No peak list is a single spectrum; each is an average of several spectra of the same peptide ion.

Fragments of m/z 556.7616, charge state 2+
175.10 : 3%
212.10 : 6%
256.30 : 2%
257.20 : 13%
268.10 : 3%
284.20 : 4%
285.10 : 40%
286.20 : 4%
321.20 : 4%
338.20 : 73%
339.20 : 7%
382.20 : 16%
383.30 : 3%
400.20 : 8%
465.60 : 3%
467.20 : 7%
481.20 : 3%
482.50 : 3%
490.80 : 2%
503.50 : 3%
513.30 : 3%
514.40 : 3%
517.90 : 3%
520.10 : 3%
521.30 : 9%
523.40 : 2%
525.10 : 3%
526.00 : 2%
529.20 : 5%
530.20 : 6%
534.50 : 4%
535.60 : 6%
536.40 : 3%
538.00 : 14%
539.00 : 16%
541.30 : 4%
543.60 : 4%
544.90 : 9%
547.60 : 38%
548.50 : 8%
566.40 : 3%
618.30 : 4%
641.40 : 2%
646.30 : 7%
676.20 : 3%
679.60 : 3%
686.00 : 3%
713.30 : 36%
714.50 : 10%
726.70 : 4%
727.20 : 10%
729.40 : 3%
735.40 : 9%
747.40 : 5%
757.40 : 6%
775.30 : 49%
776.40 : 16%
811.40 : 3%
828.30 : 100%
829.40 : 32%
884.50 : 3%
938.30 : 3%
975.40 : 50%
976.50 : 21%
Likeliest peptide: HFDFVEYR, high, 99%
Modifications: none
Molecular formula: C53H69N13O14
Calculated mass: 1111.5087 Da
Share of listed intensity explained: 73%
Source protein: Sulfate adenylyltransferase (sua1, P78937)
Protein's organism: Schizosaccharomyces pombe
Ion assignments: 175.10 is y1, 338.20 is y2, 467.20 is y3, 566.40 is y4, 713.30 is y5, 828.30 is y6, 975.40 is y7, 285.10 is b2, 400.20 is b3, 646.30 is b5, 775.30 is b6, 938.30 is b7, 321.20 is y2-NH3, 811.40 is y6-NH3, 382.20 is b3-H2O, 529.20 is b4-H2O, 757.40 is b6-H2O, 257.20 is a2, 618.30 is a5, 547.60 is precursor-H2O++, 383.30 is b3-H2O isotope, 776.40 is b6 isotope, 829.40 is y6 isotope, 976.50 is y7 isotope

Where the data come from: This sample is of Schizosaccharomyces pombe origin. Dissociation method: CID. Fragment masses are of low resolution, good to about 0.5 m/z.